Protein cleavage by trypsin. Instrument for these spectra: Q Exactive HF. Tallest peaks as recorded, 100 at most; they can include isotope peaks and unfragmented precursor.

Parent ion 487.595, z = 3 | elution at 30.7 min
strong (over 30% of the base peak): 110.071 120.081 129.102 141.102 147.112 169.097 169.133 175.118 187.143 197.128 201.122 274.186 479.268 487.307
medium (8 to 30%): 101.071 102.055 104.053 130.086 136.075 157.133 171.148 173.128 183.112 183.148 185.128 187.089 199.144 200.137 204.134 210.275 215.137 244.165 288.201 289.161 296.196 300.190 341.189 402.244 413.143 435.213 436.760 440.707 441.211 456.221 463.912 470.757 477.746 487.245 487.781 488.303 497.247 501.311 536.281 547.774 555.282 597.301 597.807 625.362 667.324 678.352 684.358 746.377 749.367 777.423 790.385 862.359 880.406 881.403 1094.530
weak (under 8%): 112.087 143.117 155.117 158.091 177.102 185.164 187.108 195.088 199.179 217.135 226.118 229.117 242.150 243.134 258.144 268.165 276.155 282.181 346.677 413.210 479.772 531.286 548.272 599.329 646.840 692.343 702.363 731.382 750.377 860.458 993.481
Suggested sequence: APVVTIMGHVDHGK (99%)
Formula: C64H105N19O18S
Monoisotopic mass: 1459.7606 Da
Cleavages seen: 13 of 13
Measured neutral mass: 1459.763 Da
Residues whose order the peaks leave open: none
Fragment assignments:
129.102: y1-H2O
147.112: y1
110.071: imm(H)
141.102: a2
169.097: b2
749.367: y7
880.406: y8
130.086: y1-NH3
341.189: y3
597.301: y11²⁺
547.774: y10²⁺
204.134: y2
296.196: int. PVV
440.707: y8²⁺
104.053: imm(M)
456.221: y4
1094.530: y10
441.211: y8²⁺ 13C
300.190: int. VVT
881.403: y8 13C
597.807: y11²⁺ 13C
463.912: y13³⁺
555.282: y5
497.247: y9²⁺
993.481: y9
548.272: y10²⁺ 13C
187.108: y2-NH3
750.377: y7 13C
346.677: y6²⁺
268.165: b3
692.343: y6
646.840: y12²⁺
282.181: int. VVT-H2O